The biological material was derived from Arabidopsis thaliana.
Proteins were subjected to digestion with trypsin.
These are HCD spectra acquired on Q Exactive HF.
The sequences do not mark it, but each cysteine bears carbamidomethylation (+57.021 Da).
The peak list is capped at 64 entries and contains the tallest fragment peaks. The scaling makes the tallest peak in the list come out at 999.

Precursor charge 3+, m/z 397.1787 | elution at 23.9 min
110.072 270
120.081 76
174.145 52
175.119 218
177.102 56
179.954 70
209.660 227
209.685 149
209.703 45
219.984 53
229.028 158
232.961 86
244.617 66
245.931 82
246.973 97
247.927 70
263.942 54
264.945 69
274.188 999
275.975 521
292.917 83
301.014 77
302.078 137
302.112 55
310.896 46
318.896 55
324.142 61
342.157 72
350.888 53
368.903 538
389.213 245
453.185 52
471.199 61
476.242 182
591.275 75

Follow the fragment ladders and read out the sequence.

Precursor: m/z 397.1787; charge: 3+; neutral mass: 1188.514 Da.

y series, C-terminal end first, starting from the mass of water plus a proton (19.018):
y1 175.119: +156.101 = R
y2 274.188: +99.069 = V
y3 389.213: +115.025 = D
y4 476.242: +87.029 = S
y5 591.275: +115.033 = D
MH+ - last y ion: 598.25 = a stretch of undetermined residues

b series, reading in from the N-terminus, initial value a proton (1.007):
b 342.157: +341.150 = a stretch of undetermined residues
b 471.199: +129.042 = E

The complement of y 591.275 lies 128.05 from b 471.199: Q

That gives [341.150 Da]EQDSDVR; these steps do not settle the rest.

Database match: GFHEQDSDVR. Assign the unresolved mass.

- GFH: calculated 341.149, observed 341.150
Its calculated mass is 1188.516 Da, and the precursor gives 1188.514.

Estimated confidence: secure, 99%
Fragment assignments:
- imm. H, 110.072
- imm. F, 120.081
- y1, 175.119
- a2, 177.102
- y2, 274.188
- b3-H2O, 324.142
- b3, 342.157
- y3, 389.213
- b4-H2O, 453.185
- b4, 471.199
- y4, 476.242
- y5, 591.275